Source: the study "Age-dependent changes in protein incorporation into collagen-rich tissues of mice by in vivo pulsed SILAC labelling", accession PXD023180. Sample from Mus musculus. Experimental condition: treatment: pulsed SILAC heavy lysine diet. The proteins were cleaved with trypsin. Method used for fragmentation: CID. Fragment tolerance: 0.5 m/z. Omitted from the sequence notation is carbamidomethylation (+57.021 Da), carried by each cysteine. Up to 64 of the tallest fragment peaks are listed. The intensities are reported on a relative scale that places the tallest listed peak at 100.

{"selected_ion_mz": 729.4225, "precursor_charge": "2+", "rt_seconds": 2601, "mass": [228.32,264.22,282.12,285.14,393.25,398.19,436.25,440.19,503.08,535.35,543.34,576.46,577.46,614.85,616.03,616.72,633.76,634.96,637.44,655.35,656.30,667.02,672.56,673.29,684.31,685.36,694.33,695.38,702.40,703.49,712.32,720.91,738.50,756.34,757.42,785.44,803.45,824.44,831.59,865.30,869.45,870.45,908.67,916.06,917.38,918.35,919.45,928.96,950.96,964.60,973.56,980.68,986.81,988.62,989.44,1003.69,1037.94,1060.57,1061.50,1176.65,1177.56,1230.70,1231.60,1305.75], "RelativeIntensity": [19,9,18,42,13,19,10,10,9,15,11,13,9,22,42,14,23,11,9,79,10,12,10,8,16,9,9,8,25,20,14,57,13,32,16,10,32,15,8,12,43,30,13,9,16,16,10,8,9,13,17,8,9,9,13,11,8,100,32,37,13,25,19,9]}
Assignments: 282.12 y(2), 285.14 b(3), 398.19 b(4), 616.03 y(11)(2+), 655.35 y(5), 656.30 y(5) isotope, 672.56 y(12)(2+), 702.40 b(7), 756.34 y(6), 757.42 y(6) isotope, 785.44 b(8)-H2O, 803.45 b(8), 869.45 y(7), 870.45 y(7) isotope, 1003.69 y(8), 1060.57 y(9), 1061.50 y(9) isotope, 1176.65 b(11), 1177.56 b(11) isotope, 1230.70 y(11), 1231.60 y(11) isotope, 1305.75 b(12)
Candidate peptides:
- NLGIGK[Label:13C(6)]ITPFEEK[Label:13C(6)] 99%
PTMs: a heavy SILAC label on K6 and a heavy SILAC label on K13 | Formula: C54[13C]12H108N16O20 | Calculated mass: 1456.8328 Da | Mass error: -1.6 ppm | Intensity explained: 54% | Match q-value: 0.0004 | Source protein: Malate dehydrogenase, mitochondrial (Mdh2, P08249) | Stretches of unproven order: P9-E11